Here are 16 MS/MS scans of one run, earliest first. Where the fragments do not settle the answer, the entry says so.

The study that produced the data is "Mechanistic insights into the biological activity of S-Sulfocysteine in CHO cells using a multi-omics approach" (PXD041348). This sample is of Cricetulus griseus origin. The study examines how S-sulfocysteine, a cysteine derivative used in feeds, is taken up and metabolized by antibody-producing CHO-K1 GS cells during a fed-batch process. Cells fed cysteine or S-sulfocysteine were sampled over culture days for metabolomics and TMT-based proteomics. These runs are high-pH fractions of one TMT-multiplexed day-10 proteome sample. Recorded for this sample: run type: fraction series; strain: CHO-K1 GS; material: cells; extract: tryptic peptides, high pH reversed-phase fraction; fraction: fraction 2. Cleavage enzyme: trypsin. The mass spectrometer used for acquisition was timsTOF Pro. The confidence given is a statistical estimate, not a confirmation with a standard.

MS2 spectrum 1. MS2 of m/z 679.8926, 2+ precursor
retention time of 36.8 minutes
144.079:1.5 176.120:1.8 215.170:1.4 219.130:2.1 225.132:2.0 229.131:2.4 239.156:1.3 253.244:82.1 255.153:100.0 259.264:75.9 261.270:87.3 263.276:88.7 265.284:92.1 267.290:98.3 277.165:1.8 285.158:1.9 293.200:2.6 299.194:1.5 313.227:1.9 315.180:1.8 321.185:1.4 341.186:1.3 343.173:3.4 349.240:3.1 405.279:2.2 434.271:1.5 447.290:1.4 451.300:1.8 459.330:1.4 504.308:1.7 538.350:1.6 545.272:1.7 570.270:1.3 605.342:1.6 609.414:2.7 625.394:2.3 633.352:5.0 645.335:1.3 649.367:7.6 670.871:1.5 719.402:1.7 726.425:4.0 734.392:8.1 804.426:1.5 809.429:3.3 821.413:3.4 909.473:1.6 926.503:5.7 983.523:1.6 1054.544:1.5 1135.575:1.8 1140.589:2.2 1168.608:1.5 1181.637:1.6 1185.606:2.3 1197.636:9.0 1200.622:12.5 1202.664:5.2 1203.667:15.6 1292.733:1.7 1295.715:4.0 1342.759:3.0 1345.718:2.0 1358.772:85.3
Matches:
  [+304.2071]-QAETSSK[+304.2071] (0.65)
  anything else (0.35)
Peak assignments: {"538.35": "y2 +SK[+304.2071]", "625.39": "y3 +S", "726.43": "y4 +T", "926.50": "y6 +AE", "504.31": "b2 +[+304.2071]-QA", "633.35": "b3 +E", "734.39": "b4 +T", "909.47": "y6-NH3", "405.28": "a1", "1358.77": "precursor"}

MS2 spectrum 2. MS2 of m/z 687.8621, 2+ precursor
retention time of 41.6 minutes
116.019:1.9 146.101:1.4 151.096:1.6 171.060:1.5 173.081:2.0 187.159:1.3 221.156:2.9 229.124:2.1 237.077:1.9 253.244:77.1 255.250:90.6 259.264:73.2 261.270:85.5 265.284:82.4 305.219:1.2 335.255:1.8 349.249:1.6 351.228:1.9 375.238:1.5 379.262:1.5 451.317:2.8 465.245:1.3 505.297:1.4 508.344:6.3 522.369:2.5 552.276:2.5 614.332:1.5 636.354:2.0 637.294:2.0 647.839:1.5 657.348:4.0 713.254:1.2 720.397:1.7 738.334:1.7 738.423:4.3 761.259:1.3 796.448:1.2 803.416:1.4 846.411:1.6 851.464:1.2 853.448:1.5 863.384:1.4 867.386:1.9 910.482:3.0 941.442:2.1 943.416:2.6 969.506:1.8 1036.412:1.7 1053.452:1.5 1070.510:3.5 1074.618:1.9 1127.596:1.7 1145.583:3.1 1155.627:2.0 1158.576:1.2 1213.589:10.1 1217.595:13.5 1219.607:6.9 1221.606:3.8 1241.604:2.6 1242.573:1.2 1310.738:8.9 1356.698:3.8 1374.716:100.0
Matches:
  [+304.2071]-C[+57.0215]GDTEGK[+304.2071] (0.75)
  anything else (0.25)
Peak assignments: {"451.32": "y1 +K[+304.2071]", "508.34": "y2 +G", "738.42": "y4 +TE", "853.45": "y5 +D", "910.48": "y6 +G", "465.25": "b1 +[+304.2071]-C[+57.0215]", "637.29": "b3 +GD", "738.33": "b4 +T", "867.39": "b5 +E", "1374.72": "precursor"}

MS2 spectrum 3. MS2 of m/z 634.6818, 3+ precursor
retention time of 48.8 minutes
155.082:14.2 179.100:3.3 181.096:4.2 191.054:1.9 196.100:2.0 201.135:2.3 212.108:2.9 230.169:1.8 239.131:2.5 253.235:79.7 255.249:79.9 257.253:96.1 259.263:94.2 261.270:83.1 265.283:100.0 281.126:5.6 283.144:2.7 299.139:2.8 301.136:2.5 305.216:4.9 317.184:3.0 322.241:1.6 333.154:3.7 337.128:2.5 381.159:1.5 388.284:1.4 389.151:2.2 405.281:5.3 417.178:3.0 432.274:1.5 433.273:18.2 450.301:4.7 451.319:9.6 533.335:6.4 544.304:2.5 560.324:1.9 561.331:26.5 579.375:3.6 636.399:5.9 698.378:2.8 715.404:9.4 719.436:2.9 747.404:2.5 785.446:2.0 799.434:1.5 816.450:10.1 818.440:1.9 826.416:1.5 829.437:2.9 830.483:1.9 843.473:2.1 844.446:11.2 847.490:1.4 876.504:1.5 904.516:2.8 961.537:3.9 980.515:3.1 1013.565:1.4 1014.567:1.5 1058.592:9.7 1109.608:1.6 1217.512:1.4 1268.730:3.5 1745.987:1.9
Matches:
  [+304.2071]-QQPGEPGGQT[-18.0106]GQK[+304.2071] (0.90)
Peak assignments: {"451.32": "y1 +K[+304.2071]", "579.38": "y2 +Q", "636.40": "y3 +G", "719.44": "y4 +T[-18.0106]", "847.49": "y5 +Q", "904.52": "y6 +G", "961.54": "y7 +G", "1058.59": "y8 +P", "433.27": "b1 +[+304.2071]-Q", "561.33": "b2 +Q", "715.40": "b4 +PG", "844.45": "b5 +E", "544.30": "b2-NH3", "698.38": "b4-NH3", "980.52": "b7-H2O", "405.28": "a1", "533.34": "a2", "816.45": "a5", "305.22": "whole tag"}

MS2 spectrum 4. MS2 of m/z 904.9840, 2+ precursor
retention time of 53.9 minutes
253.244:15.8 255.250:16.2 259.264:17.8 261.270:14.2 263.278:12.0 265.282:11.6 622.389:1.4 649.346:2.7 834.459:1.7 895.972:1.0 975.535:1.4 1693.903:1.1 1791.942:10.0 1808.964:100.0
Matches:
  [+304.2071]-DTQPASAPDGK[+304.2071]N (0.85)
  anything else (0.15)
Peak assignments: {"622.39": "y3 +GK[+304.2071]N", "834.46": "y5 +PD", "649.35": "b3 +[+304.2071]-DTQ", "895.97": "precursor-H2O++", "1808.96": "precursor"}

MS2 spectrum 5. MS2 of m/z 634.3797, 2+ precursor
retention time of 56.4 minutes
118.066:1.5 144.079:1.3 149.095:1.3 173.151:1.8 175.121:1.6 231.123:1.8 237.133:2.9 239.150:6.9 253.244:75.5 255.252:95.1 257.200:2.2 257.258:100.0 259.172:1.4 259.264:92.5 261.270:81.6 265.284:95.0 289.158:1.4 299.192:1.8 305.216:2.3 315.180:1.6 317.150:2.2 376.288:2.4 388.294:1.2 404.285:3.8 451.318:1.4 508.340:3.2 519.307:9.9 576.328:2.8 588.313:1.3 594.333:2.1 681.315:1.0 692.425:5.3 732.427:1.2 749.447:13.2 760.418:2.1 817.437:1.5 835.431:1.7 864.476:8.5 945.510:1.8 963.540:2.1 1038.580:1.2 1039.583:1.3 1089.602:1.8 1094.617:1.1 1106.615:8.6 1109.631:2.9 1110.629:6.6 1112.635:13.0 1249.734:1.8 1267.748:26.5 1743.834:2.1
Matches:
  [+304.2071]-VDGPSGK[+304.2071] (0.70)
  anything else (0.30)
Peak assignments: {"451.32": "y1 +K[+304.2071]", "508.34": "y2 +G", "692.43": "y4 +PS", "749.45": "y5 +G", "864.48": "y6 +D", "404.29": "b1 +[+304.2071]-V", "519.31": "b2 +D", "576.33": "b3 +G", "760.42": "b5 +PS", "817.44": "b6 +G", "732.43": "y5-NH3", "376.29": "a1", "1267.75": "precursor", "305.22": "whole tag"}

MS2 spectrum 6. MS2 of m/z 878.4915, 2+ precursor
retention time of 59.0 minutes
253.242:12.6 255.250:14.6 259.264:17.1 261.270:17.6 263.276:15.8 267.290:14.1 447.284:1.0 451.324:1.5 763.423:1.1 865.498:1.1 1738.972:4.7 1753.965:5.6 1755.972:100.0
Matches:
  [+304.2071]-AASQTQAEDVK[+304.2071] (0.85)
  anything else (0.15)
Peak assignments: {"451.32": "y1 +K[+304.2071]", "865.50": "y5", "447.28": "b2 +[+304.2071]-AA", "763.42": "b5 +SQT", "1755.97": "precursor"}

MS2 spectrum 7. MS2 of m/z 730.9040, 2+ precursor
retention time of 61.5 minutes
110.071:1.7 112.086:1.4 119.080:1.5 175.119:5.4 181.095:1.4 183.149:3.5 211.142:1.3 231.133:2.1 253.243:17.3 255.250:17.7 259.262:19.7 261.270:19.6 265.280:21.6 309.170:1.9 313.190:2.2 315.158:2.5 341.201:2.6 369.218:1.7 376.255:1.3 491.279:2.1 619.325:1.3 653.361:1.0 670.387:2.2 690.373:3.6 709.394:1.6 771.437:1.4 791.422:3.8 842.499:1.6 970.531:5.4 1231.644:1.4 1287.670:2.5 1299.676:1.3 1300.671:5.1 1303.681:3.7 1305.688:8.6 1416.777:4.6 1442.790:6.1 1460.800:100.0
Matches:
  [+304.2071]-ADQATPTSPIR (0.90)
Peak assignments: {"175.12": "y1 +R", "670.39": "y6", "771.44": "y7 +T", "970.53": "y9 +QA", "376.26": "b1 +[+304.2071]-A", "491.28": "b2 +D", "690.37": "b4 +QA", "791.42": "b5 +T", "653.36": "y6-NH3", "1460.80": "precursor", "112.09": "immonium R-NH3"}

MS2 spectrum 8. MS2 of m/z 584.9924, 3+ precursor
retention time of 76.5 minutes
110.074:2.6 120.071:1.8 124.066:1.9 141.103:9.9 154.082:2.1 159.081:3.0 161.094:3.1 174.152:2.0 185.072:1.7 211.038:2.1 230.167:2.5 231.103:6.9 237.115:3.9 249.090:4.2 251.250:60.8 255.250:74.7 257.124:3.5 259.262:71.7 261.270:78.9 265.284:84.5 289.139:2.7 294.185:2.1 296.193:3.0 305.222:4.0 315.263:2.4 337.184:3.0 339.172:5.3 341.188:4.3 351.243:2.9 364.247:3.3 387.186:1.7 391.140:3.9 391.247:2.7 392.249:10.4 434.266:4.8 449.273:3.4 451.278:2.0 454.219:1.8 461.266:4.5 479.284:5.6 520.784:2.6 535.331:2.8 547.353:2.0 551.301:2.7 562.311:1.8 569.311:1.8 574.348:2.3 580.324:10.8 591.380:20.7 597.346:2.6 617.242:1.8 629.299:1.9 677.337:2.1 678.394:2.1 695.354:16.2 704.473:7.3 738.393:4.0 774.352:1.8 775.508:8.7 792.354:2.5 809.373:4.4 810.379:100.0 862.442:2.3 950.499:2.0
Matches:
  [+304.2071]-SSTDDPAALGT[-18.0106]K[+304.2071] (0.90)
Peak assignments: {"591.38": "y3 +GT[-18.0106]K[+304.2071]", "296.19": "y3++", "704.47": "y4 +L", "775.51": "y5 +A", "392.25": "b1 +[+304.2071]-S", "479.28": "b2 +S", "580.32": "b3 +T", "695.35": "b4 +D", "810.38": "b5 +D", "574.35": "y3-NH3", "461.27": "b2-H2O", "562.31": "b3-H2O", "677.34": "b4-H2O", "792.35": "b5-H2O", "364.25": "a1", "451.28": "a2"}

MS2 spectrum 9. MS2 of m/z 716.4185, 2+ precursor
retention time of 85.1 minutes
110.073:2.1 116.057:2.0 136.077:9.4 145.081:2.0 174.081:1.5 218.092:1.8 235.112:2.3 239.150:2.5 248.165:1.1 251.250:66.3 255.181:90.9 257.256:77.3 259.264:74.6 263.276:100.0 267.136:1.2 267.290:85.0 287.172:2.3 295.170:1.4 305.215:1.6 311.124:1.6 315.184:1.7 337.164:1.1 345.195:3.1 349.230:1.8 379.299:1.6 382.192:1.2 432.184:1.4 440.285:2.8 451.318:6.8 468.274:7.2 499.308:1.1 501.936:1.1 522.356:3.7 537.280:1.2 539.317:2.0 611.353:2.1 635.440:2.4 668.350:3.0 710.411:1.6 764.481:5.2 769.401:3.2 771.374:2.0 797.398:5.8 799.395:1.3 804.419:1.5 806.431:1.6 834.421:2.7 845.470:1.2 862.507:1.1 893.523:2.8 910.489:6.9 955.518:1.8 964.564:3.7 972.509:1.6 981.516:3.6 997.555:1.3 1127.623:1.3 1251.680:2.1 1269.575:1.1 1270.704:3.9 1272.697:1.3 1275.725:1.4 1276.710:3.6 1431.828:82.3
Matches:
  [+304.2071]-YAEELAK[+304.2071] (0.85)
  anything else (0.15)
Peak assignments: {"451.32": "y1 +K[+304.2071]", "522.36": "y2 +A", "635.44": "y3 +L", "764.48": "y4 +E", "893.52": "y5 +E", "964.56": "y6 +A", "468.27": "b1 +[+304.2071]-Y", "539.32": "b2 +A", "668.35": "b3 +E", "797.40": "b4 +E", "910.49": "b5 +L", "981.52": "b6 +A", "440.29": "a1", "769.40": "a4", "1431.83": "precursor", "136.08": "immonium Y", "305.22": "whole tag"}

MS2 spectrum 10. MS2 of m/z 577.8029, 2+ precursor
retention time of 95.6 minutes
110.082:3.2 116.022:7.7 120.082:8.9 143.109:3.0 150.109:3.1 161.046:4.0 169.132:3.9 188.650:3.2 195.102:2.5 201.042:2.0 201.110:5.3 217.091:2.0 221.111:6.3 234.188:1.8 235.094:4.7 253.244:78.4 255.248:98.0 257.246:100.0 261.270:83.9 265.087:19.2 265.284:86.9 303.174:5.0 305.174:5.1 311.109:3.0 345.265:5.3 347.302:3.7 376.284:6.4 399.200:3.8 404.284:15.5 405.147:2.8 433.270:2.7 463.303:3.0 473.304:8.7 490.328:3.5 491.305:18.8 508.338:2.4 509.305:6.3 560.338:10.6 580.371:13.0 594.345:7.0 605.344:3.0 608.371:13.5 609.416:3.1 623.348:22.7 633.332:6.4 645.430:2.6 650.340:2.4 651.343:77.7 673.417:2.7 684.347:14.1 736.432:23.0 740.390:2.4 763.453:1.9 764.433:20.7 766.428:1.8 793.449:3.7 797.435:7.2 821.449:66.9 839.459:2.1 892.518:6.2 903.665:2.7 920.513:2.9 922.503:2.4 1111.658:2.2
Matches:
  [+304.2071]-VSC[+57.0215]LGVTD (0.95)
Peak assignments: {"235.09": "y2 +TD", "404.28": "b1 +[+304.2071]-V", "651.34": "b3 +SC[+57.0215]", "764.43": "b4 +L", "821.45": "b5 +G", "920.51": "b6 +V", "473.30": "b2-H2O", "633.33": "b3-H2O", "376.28": "a1", "623.35": "a3", "736.43": "a4"}

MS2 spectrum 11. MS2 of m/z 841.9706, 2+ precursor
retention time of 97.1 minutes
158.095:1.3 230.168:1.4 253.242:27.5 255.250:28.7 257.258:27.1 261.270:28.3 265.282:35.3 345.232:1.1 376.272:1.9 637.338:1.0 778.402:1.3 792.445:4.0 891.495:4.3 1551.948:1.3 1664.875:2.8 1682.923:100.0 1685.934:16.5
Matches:
  [+304.2071]-ALEC[+57.0215]LPEDK[+304.2071] (0.55)
  anything else (0.45)
Peak assignments: {"792.45": "y4", "778.40": "b4", "891.50": "b5 +L", "1682.92": "precursor"}

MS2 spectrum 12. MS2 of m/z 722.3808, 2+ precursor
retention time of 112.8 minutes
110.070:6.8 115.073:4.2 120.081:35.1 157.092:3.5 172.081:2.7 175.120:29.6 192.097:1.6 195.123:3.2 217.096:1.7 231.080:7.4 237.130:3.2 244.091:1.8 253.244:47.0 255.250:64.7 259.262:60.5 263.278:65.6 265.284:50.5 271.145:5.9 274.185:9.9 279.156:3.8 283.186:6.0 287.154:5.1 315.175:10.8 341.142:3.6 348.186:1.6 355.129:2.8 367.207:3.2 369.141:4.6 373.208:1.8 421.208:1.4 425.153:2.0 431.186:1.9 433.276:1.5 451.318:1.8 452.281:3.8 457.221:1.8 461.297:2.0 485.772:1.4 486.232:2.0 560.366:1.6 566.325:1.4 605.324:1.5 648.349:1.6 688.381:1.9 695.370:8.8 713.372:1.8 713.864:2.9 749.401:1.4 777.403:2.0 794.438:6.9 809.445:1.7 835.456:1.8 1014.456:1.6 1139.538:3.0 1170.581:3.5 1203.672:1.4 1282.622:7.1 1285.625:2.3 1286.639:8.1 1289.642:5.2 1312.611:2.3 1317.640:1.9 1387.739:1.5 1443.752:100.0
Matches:
  [+304.2071]-FNEVFNDVR (0.70)
  anything else (0.30)
Peak assignments: {"175.12": "y1 +R", "274.19": "y2 +V", "749.40": "y6", "452.28": "b1 +[+304.2071]-F", "566.33": "b2 +N", "695.37": "b3 +E", "794.44": "b4 +V", "1170.58": "b7 +FND", "486.23": "y4-NH3", "777.40": "b4-NH3", "713.37": "precursor-H2O++", "713.86": "precursor-NH3++", "1443.75": "precursor", "120.08": "immonium F"}

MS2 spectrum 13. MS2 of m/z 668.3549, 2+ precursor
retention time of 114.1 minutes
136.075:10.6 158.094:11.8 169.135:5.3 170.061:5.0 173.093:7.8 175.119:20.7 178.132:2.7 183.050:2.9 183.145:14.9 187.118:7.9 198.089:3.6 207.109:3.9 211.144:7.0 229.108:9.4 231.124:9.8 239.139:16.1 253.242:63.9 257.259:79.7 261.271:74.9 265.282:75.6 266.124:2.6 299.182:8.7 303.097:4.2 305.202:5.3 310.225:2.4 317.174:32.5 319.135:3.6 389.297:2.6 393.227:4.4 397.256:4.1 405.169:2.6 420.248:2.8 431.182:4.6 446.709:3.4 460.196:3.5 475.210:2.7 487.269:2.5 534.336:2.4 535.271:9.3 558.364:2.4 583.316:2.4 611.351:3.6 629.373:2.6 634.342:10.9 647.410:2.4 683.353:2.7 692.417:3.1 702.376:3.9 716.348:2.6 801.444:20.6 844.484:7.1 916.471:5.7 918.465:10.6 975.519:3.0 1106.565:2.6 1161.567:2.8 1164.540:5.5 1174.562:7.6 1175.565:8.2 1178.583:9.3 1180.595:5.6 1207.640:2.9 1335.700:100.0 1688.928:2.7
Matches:
  [+304.2071]-DDVPLMWR (0.80)
  anything else (0.20)
Peak assignments: {"175.12": "y1 +R", "702.38": "y5", "801.44": "y6 +V", "916.47": "y7 +D", "420.25": "b1 +[+304.2071]-D", "535.27": "b2 +D", "634.34": "b3 +V", "844.48": "b5 +PL", "975.52": "b6 +M", "158.09": "y1-NH3", "475.21": "y3-NH3"}

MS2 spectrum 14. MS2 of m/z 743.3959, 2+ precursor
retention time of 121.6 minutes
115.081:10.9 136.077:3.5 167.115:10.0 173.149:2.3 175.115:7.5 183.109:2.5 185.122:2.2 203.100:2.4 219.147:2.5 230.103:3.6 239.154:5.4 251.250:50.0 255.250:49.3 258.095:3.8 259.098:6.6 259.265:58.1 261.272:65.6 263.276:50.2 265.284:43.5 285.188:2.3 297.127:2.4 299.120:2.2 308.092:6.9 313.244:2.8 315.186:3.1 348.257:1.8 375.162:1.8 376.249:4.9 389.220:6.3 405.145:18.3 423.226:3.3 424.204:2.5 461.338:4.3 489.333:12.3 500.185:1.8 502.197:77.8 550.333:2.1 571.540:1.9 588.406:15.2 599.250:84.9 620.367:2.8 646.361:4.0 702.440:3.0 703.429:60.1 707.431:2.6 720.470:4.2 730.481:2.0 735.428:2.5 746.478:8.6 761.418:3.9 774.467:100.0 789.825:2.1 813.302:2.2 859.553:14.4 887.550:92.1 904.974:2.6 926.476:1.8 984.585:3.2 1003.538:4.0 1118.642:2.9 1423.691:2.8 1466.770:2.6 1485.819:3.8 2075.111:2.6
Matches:
  [+304.2071]-AIVDALPPPC[+57.0215]E (0.99)
Peak assignments: {"308.09": "y2 +C[+57.0215]E", "405.15": "y3 +P", "502.20": "y4 +P", "599.25": "y5 +P", "376.25": "b1 +[+304.2071]-A", "489.33": "b2 +I", "588.41": "b3 +V", "703.43": "b4 +D", "774.47": "b5 +A", "887.55": "b6 +L", "348.26": "a1", "461.34": "a2", "746.48": "a5", "859.55": "a6"}

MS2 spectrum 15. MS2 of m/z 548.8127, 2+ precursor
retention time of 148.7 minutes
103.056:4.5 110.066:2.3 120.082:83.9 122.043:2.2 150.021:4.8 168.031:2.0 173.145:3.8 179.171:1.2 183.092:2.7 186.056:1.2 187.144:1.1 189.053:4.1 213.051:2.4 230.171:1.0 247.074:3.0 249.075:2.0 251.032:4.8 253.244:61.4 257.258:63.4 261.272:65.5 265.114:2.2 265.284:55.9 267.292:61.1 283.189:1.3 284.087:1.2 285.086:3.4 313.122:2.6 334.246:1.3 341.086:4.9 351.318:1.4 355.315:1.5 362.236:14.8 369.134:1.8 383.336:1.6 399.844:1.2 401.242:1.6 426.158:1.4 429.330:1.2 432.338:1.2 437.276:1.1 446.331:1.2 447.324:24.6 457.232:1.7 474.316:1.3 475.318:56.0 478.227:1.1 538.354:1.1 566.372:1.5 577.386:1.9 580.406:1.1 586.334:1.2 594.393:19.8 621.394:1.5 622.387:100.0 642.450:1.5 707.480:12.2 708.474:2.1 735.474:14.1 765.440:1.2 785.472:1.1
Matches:
  [+304.2071]-GLFIIDD (0.85)
  anything else (0.15)
Peak assignments: {"249.08": "y2 +DD", "362.24": "b1 +[+304.2071]-G", "475.32": "b2 +L", "622.39": "b3 +F", "735.47": "b4 +I", "457.23": "y4-H2O", "334.25": "a1", "447.32": "a2", "594.39": "a3", "707.48": "a4", "120.08": "immonium F"}

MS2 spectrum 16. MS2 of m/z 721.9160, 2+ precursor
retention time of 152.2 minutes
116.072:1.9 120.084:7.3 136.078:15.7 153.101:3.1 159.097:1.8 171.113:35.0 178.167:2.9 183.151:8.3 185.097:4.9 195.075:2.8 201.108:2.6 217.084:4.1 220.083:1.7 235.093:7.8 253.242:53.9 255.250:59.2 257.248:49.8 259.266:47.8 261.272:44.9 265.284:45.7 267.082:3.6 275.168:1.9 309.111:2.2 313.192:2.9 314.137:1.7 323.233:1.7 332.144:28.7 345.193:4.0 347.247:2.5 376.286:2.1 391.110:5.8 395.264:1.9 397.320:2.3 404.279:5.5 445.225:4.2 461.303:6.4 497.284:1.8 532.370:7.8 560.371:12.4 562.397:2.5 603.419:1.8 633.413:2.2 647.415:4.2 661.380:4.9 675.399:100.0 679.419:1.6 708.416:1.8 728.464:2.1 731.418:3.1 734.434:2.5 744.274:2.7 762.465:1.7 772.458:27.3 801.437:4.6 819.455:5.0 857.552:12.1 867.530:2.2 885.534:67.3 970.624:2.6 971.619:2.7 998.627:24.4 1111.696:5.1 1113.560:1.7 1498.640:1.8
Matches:
  [+304.2071]-VGVDPLIIPTD (0.90)
Peak assignments: {"235.09": "y2 +TD", "332.14": "y3 +P", "445.23": "y4 +I", "404.28": "b1 +[+304.2071]-V", "461.30": "b2 +G", "560.37": "b3 +V", "675.40": "b4 +D", "772.46": "b5 +P", "885.53": "b6 +L", "998.63": "b7 +I", "1111.70": "b8 +I", "217.08": "y2-H2O", "314.14": "y3-H2O", "867.53": "b6-H2O", "376.29": "a1", "532.37": "a3", "970.62": "a7", "971.62": "a7 iso1"}